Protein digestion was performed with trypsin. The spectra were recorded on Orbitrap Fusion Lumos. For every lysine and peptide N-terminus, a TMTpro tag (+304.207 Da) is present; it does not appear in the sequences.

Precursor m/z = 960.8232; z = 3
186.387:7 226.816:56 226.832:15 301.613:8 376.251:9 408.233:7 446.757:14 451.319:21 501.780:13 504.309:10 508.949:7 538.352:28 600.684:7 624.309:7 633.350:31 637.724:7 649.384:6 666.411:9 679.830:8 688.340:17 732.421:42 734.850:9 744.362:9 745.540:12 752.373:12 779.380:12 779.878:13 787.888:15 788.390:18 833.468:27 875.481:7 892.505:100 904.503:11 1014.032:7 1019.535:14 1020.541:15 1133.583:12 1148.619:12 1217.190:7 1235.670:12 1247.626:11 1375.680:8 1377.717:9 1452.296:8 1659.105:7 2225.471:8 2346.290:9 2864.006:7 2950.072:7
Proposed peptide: AQEVTADNNQQAASGAQPEQSK (99%)
PTMs: only the fixed ones
Molecular formula: C106[13C]14H196N32[15N]4O45
Precursor mass error: -1.0 ppm
Matched intensity: 56%
Bonds covered: 16 of 21
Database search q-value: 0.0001
Measured neutral mass: 2879.448 Da
Order not shown by the fragments: A12-S14, G15-Q17, P18-E19
Ions assigned:
376.251 → b1
446.757 → y5²⁺
451.319 → y1
501.780 → y6-H2O²⁺
504.309 → b2
538.352 → y2
633.350 → b3
649.384 → y3-NH3
666.411 → y3
732.421 → b4
833.468 → b5
875.481 → y5-NH3
892.505 → y5
904.503 → b6
1019.535 → b7
1020.541 → b7+i
1133.583 → b8
1148.619 → y8
1247.626 → b9
1375.680 → b10
1377.717 → y11